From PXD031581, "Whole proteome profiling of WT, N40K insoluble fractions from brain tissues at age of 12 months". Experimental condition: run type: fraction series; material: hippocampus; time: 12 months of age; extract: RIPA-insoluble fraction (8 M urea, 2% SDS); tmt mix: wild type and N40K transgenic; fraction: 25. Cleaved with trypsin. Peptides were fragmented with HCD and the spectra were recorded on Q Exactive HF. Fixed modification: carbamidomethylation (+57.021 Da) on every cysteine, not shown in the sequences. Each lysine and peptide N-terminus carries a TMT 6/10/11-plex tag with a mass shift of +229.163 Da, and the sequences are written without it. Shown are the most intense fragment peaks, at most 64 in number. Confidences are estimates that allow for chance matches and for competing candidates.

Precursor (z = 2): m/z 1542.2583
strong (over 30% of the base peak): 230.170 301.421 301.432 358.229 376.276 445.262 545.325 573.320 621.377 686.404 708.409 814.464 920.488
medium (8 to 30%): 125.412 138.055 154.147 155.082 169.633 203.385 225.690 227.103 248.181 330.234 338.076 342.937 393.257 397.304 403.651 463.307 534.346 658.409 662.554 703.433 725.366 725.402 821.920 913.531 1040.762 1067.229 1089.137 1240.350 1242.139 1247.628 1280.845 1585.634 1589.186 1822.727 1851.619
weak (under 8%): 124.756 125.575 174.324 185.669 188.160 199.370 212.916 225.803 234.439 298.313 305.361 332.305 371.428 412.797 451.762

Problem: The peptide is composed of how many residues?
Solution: 25 residues.

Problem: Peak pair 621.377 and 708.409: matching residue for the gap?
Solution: The step is 87.032; serine (S) has residue mass 87.032 and matches it.

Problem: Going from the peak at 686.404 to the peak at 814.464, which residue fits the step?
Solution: Gap 128.060: glutamine (Q), residue mass 128.059.

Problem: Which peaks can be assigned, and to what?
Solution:
m/z 230.170: intact tag
m/z 573.320: b3
m/z 814.464: b5
m/z 920.488: y7
m/z 358.229: b1
m/z 686.404: b4
m/z 376.276: y1
m/z 621.377: y4
m/z 708.409: y5
m/z 545.325: a3
m/z 445.262: b2
m/z 1247.628: y10
m/z 913.531: b6
m/z 534.346: y3
m/z 463.307: y2
m/z 227.103: PE internal
m/z 658.409: a4
m/z 330.234: a1

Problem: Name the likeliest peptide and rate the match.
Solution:
- QSQIQVFEDGADTTSPETPDSSASK (99%)

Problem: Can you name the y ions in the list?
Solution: y1, y2, y3, y4, y5, y7 and y10.

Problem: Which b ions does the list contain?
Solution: b1, b2, b3, b4, b5 and b6.